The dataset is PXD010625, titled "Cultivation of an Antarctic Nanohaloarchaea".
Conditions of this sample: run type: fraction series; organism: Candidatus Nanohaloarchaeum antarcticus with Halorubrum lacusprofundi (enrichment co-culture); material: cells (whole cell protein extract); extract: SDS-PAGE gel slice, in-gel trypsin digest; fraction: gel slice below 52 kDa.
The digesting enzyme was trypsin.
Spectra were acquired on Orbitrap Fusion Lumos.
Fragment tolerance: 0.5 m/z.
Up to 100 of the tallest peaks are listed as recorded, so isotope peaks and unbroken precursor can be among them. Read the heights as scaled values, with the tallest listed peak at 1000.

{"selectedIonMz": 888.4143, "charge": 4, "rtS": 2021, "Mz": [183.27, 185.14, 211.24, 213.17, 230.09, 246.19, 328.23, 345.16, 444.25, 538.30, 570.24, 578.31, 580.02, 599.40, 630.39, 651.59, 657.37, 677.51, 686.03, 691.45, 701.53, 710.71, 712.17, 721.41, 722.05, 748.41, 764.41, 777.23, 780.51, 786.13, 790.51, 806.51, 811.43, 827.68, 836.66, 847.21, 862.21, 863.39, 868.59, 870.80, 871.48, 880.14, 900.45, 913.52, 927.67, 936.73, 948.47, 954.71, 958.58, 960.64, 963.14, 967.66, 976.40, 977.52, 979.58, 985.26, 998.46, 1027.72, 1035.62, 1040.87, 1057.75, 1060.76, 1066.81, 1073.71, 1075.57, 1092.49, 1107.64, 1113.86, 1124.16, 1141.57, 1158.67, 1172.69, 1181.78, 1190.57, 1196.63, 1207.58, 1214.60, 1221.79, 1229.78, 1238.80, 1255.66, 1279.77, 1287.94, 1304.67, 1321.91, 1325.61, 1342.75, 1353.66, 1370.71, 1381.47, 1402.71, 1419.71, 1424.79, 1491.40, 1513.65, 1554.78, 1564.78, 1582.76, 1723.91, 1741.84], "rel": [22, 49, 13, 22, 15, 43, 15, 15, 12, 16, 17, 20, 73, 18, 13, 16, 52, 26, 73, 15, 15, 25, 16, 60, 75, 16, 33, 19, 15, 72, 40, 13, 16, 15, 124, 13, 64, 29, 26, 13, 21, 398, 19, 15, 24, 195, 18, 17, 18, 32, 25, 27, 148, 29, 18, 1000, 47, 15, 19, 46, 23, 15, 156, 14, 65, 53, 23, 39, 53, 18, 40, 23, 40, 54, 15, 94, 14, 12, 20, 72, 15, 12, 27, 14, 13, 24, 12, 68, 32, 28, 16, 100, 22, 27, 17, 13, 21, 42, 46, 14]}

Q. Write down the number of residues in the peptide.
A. Residues: 31.

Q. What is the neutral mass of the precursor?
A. In daltons, 3549.628, from (m/z − 1.00728) × 4.

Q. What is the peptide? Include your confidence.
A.
1. VIDGGKGYWVDNDYPLSTEAPDFTSREYEAR (almost certain, 99%)

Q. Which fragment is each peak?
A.
a2	185.14
b2	213.17
y2	246.19
y9++	580.02
y11++	686.03
y12++	721.41
b8	790.51
y14++	836.66
y15++	880.14
y16++	936.73
b9	976.40
b9 isotope	977.52
y17++	985.26
y18++	1066.81
b10	1075.57
y19++	1124.16
y9	1158.67
b11	1190.57
y21++	1238.80
y11-NH3	1353.66
y11	1370.71
y23++	1381.47
b13	1419.71
y25++	1491.40
b14-H2O	1564.78
b14	1582.76

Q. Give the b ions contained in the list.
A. b2, b8, b9, b10, b11, b13 and b14.

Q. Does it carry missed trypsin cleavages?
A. Yes, 2: after K6 and R26.